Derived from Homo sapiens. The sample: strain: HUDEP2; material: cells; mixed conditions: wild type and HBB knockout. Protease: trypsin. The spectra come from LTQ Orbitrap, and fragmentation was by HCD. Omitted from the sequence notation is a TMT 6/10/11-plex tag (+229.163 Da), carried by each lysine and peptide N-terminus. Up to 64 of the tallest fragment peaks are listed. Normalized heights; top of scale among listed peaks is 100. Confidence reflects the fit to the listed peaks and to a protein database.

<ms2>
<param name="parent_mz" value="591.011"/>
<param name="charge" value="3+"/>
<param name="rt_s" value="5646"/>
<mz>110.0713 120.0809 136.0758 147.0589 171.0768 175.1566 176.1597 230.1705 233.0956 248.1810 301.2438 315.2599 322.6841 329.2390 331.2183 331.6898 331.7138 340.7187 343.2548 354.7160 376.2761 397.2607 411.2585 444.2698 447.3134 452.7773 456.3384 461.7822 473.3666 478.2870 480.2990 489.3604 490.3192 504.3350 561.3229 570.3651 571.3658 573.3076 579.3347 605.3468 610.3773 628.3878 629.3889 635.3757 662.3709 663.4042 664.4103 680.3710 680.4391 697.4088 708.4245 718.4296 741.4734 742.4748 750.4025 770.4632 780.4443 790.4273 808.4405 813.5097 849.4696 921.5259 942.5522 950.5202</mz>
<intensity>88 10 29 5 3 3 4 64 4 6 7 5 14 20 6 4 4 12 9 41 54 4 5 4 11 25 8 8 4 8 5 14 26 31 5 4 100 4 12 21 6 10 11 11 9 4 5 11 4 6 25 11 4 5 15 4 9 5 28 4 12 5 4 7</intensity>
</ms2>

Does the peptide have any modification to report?
No reportable modification.

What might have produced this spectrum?
ILDHLTMIDNK (confidence 0.99)

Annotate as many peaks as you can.
376.28 (y1 +K), 490.32 (y2 +N), 605.35 (y3 +D), 718.43 (y4 +I), 849.47 (y5 +M), 950.52 (y6 +T), 343.25 (b1 +I), 456.34 (b2 +L), 571.37 (b3 +D), 708.42 (b4 +H), 354.72 (b4++), 411.26 (b5++ +L), 461.78 (b6++ +T), 452.78 (b6-H2O++), 315.26 (a1), 233.10 (internal-TM), 110.07 (H immonium), 230.17 (cleaved tag)